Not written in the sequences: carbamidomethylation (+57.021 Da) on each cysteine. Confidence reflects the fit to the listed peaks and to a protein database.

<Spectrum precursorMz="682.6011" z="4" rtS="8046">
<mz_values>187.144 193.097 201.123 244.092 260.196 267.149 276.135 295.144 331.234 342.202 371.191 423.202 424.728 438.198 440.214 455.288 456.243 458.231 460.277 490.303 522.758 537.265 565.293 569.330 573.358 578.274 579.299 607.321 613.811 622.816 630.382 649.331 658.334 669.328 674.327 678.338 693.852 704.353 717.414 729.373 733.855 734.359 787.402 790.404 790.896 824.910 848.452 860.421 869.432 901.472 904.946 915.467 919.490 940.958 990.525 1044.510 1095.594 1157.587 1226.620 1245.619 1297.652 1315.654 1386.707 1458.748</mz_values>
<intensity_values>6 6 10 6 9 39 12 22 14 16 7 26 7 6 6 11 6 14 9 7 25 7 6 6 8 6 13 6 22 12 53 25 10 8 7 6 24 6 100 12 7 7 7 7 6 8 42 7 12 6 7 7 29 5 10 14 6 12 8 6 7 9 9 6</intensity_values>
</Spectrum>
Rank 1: FFQPPQDVHLQELSAAAMSGLEALK
Est. probability: 99%
Could also be: n/a
Theoretical neutral mass: 2726.3738 Da | Share of listed intensity explained: 59% | Cleavages seen: 14 of 24 | From protein: Tudor domain-containing protein (NEMVEDRAFT_v1g246510, A7SP53) | Location: 658-682 | Order taken from the database: P4-Q11, S14-A15, L24-K25
Marked peaks:
- y2, 260.196
- y3, 331.234
- y4, 460.277
- y5, 573.358
- y6, 630.382
- y7, 717.414
- y8, 848.452
- y8 2+, 424.728
- y9, 919.490
- y10, 990.525
- b2, 295.144
- b3, 423.202
- b11 2+, 669.328
- b12 2+, 733.855
- b13 2+, 790.404
- b15 2+, 869.432
- b16 2+, 904.946
- y9-H2O, 901.472
- b14-H2O 2+, 824.910
- b15-H2O 2+, 860.421
- a2, 267.149
- p-NH3 4+, 678.338
- LS internal, 201.123
- QD internal, 244.092
- FQ internal, 276.135
- LQE internal, 371.191
- PPQD internal, 438.198
- PQDV internal, 440.214
- PPQDV internal, 537.265
- PPQDVH internal, 674.327
- b12 2+ isotope, 734.359

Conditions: The sample derives from Nematostella vectensis. The enzyme used for digestion was trypsin. Precursors were fragmented using HCD; instrument: Q Exactive.